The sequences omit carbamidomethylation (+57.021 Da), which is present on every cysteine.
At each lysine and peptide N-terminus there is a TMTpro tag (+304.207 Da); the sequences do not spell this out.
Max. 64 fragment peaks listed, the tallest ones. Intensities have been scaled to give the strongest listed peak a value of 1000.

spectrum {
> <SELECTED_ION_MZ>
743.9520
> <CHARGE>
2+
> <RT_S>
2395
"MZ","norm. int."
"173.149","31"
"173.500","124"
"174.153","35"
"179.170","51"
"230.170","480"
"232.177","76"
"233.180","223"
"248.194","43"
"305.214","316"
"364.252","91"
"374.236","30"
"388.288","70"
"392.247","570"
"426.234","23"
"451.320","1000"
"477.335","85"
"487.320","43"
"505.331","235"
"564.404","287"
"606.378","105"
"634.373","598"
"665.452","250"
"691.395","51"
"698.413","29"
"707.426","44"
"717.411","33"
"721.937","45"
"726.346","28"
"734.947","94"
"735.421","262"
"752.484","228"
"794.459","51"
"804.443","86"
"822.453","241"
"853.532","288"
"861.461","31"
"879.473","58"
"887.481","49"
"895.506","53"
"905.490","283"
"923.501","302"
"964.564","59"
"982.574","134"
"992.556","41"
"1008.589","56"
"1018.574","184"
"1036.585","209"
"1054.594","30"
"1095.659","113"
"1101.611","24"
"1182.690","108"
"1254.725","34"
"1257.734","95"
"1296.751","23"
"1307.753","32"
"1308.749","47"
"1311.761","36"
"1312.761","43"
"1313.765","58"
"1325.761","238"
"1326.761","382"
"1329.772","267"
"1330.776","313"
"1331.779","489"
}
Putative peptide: SLETSTIK
Match confidence: 99%
Modifications: only the fixed ones
Theoretical neutral mass: 1485.8900 Da
Precursor error: -0.3 ppm
Ions assigned:
305.214	whole tag
364.252	a1
392.247	b1
451.320	y1
477.335	a2
487.320	b2-H2O
505.331	b2
564.404	y2
606.378	a3
634.373	b3
665.452	y3
707.426	a4
717.411	b4-H2O
734.947	parent-H2O^2
735.421	b4
752.484	y4
794.459	a5
804.443	b5-H2O
822.453	b5
853.532	y5
895.506	a6
905.490	b6-H2O
923.501	b6
964.564	y6-H2O
982.574	y6
1008.589	a7
1018.574	b7-H2O
1036.585	b7
1095.659	y7

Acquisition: Sampled organism(s): Rattus norvegicus. The sample: material: whole brain. Protease for the digest: trypsin. Acquired on Orbitrap Fusion with HCD.